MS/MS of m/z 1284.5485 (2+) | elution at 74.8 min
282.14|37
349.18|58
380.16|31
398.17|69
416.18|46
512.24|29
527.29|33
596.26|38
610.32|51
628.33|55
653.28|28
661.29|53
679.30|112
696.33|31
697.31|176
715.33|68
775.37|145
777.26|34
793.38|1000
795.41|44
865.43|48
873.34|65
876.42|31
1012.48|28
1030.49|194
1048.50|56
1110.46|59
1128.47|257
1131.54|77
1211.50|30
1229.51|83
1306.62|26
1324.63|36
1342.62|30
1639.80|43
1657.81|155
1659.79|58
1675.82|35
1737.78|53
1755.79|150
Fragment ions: 282.14 is internal PPS, 349.18 is y3, 416.18 is b5-H3PO4, 512.24 is y4, 679.30 is y6-NH3, 696.33 is y6, 715.33 is b8-H3PO4, 775.37 is y7-H2O, 793.38 is y7, 876.42 is y8-H3PO4, 1030.49 is y10-H3PO4, 1110.46 is y10-H2O, 1128.47 is y10, 1131.54 is y11-H3PO4, 1211.50 is y11-H2O, 1229.51 is y11, 1657.81 is y17-H3PO4, 1737.78 is y17-H2O, 1755.79 is y17
Leading candidate: SGTST(ph)PTTPGSTAITPGT(ph)PPSYSSR - 0.35 or SGTS(ph)TPTTPGSTAITPGT(ph)PPSYSSR - 0.20 or S(ph)GTSTPTTPGSTAITPGT(ph)PPSYSSR - 0.15 or SGT(ph)STPTTPGSTAITPGT(ph)PPSYSSR - 0.10
Observed mass: 2567.082 Da

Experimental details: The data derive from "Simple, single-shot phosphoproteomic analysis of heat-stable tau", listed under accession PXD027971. Species in the dataset: Macaca mulatta and Rattus norvegicus. Sample conditions: material: dorsolateral prefrontal cortex; time: 25.3 years of age; age group: aged; extract: heat-stable fraction, TiO2 phosphopeptide enrichment. The digest was prepared with trypsin. MS used: Q Exactive.